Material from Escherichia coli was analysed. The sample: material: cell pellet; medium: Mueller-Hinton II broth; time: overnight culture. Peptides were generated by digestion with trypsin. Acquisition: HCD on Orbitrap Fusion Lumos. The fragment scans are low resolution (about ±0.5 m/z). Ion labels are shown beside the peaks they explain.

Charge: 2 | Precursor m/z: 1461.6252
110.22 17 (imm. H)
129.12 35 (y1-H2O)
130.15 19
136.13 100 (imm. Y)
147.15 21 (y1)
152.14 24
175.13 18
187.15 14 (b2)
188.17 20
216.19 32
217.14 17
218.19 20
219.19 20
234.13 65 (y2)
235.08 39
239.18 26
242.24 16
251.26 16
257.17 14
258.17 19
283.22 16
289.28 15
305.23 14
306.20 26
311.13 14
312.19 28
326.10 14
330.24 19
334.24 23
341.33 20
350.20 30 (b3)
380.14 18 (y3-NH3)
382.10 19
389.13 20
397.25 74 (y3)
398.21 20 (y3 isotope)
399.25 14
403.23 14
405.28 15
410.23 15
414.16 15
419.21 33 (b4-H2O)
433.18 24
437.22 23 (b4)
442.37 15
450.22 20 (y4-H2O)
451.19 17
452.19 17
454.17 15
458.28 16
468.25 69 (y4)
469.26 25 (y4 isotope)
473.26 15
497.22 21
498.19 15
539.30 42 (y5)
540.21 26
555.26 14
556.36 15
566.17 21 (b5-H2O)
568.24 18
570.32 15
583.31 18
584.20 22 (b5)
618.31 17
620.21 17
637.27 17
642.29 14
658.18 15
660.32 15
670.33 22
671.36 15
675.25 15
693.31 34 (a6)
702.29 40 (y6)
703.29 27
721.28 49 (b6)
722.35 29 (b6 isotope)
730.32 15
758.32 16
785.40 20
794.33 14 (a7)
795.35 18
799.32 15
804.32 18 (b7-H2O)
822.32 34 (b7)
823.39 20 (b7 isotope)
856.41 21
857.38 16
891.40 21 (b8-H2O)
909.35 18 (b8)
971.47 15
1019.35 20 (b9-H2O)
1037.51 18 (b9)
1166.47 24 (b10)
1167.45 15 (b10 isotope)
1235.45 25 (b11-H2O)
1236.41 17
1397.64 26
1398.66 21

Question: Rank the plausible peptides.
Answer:
1) DAYSFHTSQESLQETYDAM(ox)YAAYSK: secure, 99%

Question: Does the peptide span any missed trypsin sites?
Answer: None.

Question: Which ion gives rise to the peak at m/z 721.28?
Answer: Assignment for m/z 721.28: b6, i.e. the first 6 residues (DAYSFH), charge 1+.